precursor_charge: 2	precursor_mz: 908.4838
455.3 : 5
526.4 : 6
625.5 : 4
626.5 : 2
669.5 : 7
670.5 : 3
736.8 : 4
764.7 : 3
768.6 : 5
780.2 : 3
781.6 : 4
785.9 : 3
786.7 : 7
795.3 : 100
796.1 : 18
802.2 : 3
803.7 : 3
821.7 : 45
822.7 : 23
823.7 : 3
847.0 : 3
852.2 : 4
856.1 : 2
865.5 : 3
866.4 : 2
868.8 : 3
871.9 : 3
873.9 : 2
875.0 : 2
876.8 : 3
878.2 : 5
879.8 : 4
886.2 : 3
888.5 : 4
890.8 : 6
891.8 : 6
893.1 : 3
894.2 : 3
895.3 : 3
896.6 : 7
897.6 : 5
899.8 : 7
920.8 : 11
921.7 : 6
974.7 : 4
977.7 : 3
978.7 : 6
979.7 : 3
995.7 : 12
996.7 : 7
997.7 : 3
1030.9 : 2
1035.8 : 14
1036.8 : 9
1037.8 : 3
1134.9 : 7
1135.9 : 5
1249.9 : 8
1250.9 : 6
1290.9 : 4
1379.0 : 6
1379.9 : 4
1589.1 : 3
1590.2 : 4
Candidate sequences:
* NLPIEDVDVPVVGGHAGK (0.99)
Modified residues: none
Elemental formula: C80H130N22O26
Theoretical neutral mass: 1814.9527 Da
Precursor error: +0.2 ppm
Share of listed intensity explained: 70%
Cleavages seen: 9 of 17
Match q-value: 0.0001
Residues whose order the peaks leave open: N1-L2, P3-I4, P10-V11, G13-K18
Peak assignments: 526.4 -> y6, 625.5 -> y7, 821.7 -> y9, 920.8 -> y10, 1035.8 -> y11, 1134.9 -> y12, 1249.9 -> y13, 1379.0 -> y14, 1589.1 -> y16, 795.3 -> y16^2, 781.6 -> b7, 896.6 -> b8, 995.7 -> b9, 1290.9 -> b12, 803.7 -> y9-H2O, 764.7 -> b7-NH3, 977.7 -> b9-H2O, 978.7 -> b9-NH3, 899.8 -> precursor-H2O^2, 822.7 -> y9 M+1, 897.6 -> b8 M+1, 921.7 -> y10 M+1, 979.7 -> b9-NH3 M+1, 996.7 -> b9 M+1, 1036.8 -> y11 M+1, 1135.9 -> y12 M+1, 1250.9 -> y13 M+1, 1379.9 -> y14 M+1, 1590.2 -> y16 M+1

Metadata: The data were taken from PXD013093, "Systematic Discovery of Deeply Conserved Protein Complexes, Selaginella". The sample material stems from Selaginella moellendorffii. The digestion used trypsin. The peptides were measured on Orbitrap Fusion Lumos. Low-resolution MS/MS; allow 0.5 m/z on fragment masses.